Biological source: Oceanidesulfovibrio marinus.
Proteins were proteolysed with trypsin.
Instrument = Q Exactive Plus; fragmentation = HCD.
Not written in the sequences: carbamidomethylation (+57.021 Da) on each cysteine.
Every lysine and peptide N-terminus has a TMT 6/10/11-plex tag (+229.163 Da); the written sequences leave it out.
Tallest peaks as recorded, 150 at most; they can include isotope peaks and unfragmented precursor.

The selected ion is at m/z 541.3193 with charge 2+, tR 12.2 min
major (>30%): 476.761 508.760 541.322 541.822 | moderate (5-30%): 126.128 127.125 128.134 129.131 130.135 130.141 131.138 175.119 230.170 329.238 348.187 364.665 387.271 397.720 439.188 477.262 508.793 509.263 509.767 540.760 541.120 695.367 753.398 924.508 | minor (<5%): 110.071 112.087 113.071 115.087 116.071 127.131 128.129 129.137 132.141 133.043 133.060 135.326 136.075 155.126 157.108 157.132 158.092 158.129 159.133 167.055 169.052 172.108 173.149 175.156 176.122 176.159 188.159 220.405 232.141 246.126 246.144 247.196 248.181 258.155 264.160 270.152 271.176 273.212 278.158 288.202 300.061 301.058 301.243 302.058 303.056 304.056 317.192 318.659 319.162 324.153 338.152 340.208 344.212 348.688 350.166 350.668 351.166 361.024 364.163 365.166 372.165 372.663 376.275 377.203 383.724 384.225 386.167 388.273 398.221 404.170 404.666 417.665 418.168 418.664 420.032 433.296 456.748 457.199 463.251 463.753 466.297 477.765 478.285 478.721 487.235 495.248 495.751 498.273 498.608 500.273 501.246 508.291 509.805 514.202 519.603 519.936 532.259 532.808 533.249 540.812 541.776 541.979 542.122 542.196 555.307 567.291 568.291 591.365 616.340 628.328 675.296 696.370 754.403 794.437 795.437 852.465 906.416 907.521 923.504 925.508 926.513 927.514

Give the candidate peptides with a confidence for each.
VHNDVIR, probability 95%

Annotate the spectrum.
immonium H 110.07 | immonium R-NH3 112.09 | reporter ion 126.13 | reporter ion 127.13 | reporter ion 127.13 | reporter ion 128.13 | reporter ion 128.13 | reporter ion 129.13 | reporter ion 129.14 | reporter ion 130.14 | reporter ion 130.14 | reporter ion 131.14 | reporter ion iso1 132.14 | y1-H2O 157.11 | y1-NH3 158.09 | y1 175.12 | y1 iso1 176.12 | whole tag 230.17 | y2-NH3 271.18 | y2 288.20 | a1 301.24 | b1 329.24 | b4++ 348.19 | b4++ iso1 348.69 | y6++ 377.20 | y3 387.27 | y3 iso1 388.27 | b5++ 397.72 | b5++ iso1 398.22 | b2 466.30 | prec-NH3++ 532.81 | prec++ 541.32 | prec++ iso1 541.82 | y5 616.34 | b4 695.37 | b4 iso1 696.37 | y6 753.40 | y6 iso1 754.40 | b5 794.44 | b5 iso1 795.44 | b6 907.52

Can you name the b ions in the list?
b1, b2, b4, b5 and b6.